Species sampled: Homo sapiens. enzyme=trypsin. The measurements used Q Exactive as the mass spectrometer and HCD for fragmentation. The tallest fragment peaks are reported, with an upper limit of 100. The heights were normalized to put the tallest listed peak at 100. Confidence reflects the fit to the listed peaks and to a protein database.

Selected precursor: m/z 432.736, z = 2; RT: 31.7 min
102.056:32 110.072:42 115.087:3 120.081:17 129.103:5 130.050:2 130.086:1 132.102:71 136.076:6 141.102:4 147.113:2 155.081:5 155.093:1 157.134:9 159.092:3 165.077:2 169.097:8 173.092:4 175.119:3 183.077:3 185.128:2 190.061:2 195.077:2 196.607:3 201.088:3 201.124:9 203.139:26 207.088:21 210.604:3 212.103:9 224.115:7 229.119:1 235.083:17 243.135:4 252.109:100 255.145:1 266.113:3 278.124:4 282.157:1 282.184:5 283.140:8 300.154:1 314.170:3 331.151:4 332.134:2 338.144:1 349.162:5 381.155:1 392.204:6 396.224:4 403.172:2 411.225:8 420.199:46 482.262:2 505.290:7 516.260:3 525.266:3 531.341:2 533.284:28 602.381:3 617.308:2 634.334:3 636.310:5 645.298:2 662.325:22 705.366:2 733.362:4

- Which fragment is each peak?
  {"imm(E)": 102.056, "imm(H)": 110.072, "y1": 132.102, "int(PA-CO)": 141.102, "int(PA)": 169.097, "int(EA-CO)": 173.092, "int(EA-H2O)": 183.077, "y2-H2O": 185.128, "int(EA)": 201.088, "y2": 203.139, "b4++": 210.604, "int(NP)": 212.103, "a2": 224.115, "b2-NH3": 235.083, "int(IE)": 243.135, "b2": 252.109, "int(PAI)": 282.184, "int(NPA)": 283.140, "y3-H2O": 314.170, "b3-H2O": 331.151, "b3-NH3": 332.134, "b3": 349.162, "a4": 392.204, "int(NPAI)": 396.224, "b4-NH3": 403.172, "int(PAIE)": 411.225, "b4": 420.199, "int(PAIEA)": 482.262, "a5": 505.290, "b5-NH3": 516.260, "b5": 533.284, "a6": 634.334, "b6-NH3": 645.298, "b6": 662.325, "a7": 705.366, "b7": 733.362}

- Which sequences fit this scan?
  #1 HNPAIEAL (0.90)

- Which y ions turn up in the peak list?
  y1 and y2.